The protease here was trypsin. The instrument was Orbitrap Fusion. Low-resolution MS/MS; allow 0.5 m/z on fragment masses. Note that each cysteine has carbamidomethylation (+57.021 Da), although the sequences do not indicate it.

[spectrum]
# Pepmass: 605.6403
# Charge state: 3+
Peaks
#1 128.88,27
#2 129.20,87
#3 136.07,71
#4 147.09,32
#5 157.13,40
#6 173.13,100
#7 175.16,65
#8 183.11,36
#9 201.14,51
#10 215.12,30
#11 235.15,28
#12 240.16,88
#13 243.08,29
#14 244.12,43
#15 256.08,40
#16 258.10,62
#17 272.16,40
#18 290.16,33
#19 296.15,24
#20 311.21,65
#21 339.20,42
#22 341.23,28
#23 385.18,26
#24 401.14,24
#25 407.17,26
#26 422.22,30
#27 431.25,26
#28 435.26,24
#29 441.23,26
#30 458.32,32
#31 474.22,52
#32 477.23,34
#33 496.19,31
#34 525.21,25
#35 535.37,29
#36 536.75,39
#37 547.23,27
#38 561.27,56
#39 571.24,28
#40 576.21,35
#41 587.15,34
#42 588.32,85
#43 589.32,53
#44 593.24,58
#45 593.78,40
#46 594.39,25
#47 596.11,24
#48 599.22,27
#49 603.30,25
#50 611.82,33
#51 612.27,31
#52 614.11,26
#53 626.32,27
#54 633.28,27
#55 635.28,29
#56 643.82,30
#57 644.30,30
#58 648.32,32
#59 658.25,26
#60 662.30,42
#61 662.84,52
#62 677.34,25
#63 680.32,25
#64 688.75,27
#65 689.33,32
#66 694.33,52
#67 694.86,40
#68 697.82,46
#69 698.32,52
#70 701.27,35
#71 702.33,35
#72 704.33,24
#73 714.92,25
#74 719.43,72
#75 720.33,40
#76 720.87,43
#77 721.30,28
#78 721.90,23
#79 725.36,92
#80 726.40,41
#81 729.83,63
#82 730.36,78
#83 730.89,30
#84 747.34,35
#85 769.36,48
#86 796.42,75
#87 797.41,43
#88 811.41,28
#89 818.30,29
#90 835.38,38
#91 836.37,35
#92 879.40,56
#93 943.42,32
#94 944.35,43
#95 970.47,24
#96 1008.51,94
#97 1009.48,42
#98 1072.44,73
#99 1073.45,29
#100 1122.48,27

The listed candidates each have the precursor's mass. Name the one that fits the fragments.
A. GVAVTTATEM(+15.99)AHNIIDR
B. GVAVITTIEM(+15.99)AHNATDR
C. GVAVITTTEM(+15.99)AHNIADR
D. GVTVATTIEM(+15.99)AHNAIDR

D, that is, GVTVATTIEM(+15.99)AHNAIDR. Match counts for b and y ions: 8 for A, 8 for B, 14 for C and 17 for D.

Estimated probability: 0.99
Assigned peaks: {"y6": 725.36, "y5": 588.32, "y7": 796.42, "y9": 1072.44, "y1": 175.16, "y13++": 729.83, "b3": 258.10, "y10++": 593.24, "y16++": 879.40, "y12++": 694.33, "y4": 474.22, "y7 isotope": 797.41, "y6 isotope": 726.40, "b2": 157.13, "y9++": 536.75, "y2": 290.16, "y8": 943.42, "y11++": 644.30, "y9 isotope": 1073.45, "y5-NH3": 571.24, "y3-H2O": 385.18}